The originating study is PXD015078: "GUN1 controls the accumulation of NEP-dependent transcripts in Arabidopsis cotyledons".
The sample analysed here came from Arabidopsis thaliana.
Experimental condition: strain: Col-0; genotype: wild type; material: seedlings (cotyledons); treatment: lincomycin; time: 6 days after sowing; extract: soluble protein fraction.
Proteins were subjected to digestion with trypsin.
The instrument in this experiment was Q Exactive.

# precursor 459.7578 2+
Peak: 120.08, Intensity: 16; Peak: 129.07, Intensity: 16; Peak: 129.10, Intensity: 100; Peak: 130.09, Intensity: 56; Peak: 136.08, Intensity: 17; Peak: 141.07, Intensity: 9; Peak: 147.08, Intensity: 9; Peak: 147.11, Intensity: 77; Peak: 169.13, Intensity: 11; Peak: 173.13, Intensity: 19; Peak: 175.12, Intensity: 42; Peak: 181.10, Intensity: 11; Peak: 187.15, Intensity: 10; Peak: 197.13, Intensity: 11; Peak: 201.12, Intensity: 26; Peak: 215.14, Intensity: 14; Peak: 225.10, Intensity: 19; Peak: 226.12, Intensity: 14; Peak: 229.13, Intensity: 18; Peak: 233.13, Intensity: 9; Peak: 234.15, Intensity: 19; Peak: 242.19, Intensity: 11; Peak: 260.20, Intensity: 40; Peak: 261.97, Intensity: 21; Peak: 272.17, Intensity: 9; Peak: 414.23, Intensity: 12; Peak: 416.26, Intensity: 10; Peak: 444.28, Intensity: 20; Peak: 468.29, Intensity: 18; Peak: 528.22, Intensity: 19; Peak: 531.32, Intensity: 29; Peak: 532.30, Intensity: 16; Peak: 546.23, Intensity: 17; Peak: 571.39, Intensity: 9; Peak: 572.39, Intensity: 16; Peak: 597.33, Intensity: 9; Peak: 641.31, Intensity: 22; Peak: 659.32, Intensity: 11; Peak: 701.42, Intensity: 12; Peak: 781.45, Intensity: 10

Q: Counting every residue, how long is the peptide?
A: 8 residues in total.

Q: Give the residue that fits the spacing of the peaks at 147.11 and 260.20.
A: For a gap of 113.09, the match is leucine or isoleucine (L/I), with residue mass 113.08.

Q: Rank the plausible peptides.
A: HSYASILK
How sure: secure, 99%

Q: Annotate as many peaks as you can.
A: 129.10 is y1-H2O | 147.11 is y1 | 130.09 is y1-NH3 | 260.20 is y2 | 641.31 is b6-H2O | 528.22 is b5-H2O | 225.10 is b2 | 136.08 is Imm-Y | 546.23 is b5 | 242.19 is y2-H2O | 659.32 is b6 | 781.45 is y7